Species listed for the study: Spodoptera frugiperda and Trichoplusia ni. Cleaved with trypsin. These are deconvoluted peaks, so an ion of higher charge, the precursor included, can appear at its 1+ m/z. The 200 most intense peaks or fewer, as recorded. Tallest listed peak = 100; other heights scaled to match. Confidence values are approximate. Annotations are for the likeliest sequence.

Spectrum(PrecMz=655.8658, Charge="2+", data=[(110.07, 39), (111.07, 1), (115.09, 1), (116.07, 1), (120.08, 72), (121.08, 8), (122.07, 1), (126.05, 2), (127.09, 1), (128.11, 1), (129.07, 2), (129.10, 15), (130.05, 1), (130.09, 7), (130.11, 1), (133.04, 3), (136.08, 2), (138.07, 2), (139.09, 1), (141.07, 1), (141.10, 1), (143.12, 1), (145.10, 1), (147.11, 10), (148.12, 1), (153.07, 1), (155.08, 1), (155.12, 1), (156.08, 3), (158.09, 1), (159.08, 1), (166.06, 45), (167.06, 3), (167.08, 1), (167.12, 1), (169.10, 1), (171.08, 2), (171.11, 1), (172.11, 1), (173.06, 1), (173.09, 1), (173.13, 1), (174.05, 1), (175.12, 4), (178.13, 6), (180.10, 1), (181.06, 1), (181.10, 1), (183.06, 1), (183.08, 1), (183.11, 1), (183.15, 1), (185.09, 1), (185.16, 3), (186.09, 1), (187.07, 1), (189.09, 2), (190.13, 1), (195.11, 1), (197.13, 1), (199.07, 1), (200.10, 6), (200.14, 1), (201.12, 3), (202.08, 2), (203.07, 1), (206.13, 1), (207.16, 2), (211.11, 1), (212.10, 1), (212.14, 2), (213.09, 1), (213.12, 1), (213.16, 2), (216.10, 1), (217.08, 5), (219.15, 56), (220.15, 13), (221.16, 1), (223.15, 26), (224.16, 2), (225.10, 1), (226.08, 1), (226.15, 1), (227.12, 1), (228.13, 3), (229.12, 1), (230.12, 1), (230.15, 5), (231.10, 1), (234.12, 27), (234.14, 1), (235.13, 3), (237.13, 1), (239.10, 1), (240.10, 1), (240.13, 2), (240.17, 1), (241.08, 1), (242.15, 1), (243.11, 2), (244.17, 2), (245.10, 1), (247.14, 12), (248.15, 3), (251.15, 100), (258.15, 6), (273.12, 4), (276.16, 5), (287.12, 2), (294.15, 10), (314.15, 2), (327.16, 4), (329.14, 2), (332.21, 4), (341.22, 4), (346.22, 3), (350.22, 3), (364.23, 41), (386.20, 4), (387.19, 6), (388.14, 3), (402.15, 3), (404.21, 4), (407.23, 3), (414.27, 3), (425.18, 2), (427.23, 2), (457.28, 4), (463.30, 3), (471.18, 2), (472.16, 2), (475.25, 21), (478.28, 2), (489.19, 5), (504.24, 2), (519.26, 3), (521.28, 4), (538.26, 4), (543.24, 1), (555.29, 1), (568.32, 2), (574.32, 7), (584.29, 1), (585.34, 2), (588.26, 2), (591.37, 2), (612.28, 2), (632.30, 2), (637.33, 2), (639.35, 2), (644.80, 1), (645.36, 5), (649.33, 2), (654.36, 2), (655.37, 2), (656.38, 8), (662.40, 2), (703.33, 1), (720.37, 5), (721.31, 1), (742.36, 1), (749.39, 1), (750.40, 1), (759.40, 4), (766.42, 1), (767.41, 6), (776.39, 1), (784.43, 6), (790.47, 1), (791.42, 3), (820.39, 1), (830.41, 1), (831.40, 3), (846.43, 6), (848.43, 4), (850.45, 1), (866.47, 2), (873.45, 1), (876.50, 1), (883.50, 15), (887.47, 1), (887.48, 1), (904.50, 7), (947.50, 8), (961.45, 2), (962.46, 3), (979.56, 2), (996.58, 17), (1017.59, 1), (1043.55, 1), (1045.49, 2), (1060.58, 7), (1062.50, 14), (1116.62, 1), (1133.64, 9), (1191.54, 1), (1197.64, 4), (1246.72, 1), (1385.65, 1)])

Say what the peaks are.
- 147.11: y1
- 294.15: y2
- 407.23: y3
- 521.28: y4
- 649.33: y5
- 720.37: y6
- 848.43: y7
- 947.50: y8
- 1060.58: y9
- 1197.64: y10
- 251.15: b2
- 364.23: b3
- 463.30: b4
- 591.37: b5
- 662.40: b6
- 904.50: b8
- 1017.59: b9
- 129.10: y1-H2O
- 130.09: y1-NH3
- 230.15: y2-CH4SO
- 457.28: y4-CH4SO
- 504.24: y4-NH3
- 585.34: y5-CH4SO
- 632.30: y5-NH3
- 656.38: y6-CH4SO
- 784.43: y7-CH4SO
- 831.40: y7-NH3
- 883.50: y8-CH4SO
- 996.58: y9-CH4SO
- 1043.55: y9-NH3
- 1133.64: y10-CH4SO
- 346.22: b3-H2O
- 887.48: b8-NH3
- 223.15: a2
- 314.15: int(AQN)
- 341.22: int(LVQ)
- 350.22: int(HLV)
- 427.23: int(VQAQ)
- 478.28: int(HLVQ)
- 110.07: imm. H
- 111.07: imm. H M+1
- 130.11: y1-H2O M+1
- 148.12: y1 M+1
- 224.16: a2 M+1

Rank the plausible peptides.
IHLVQAQNLM(ox)K
Chance of being right: 0.99

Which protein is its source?
Extended synaptotagmin-1 isoform X1 (LOC118262409, A0A9R0EFH1, Spodoptera frugiperda), residues 305 to 315; the same sequence is also encoded elsewhere (other genes: 1).

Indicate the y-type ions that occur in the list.
y1, y2, y3, y4, y5, y6, y7, y8, y9 and y10.

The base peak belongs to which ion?
The ion observed at m/z 251.15 is b2. It represents the first 2 residues (IH), charge 1+.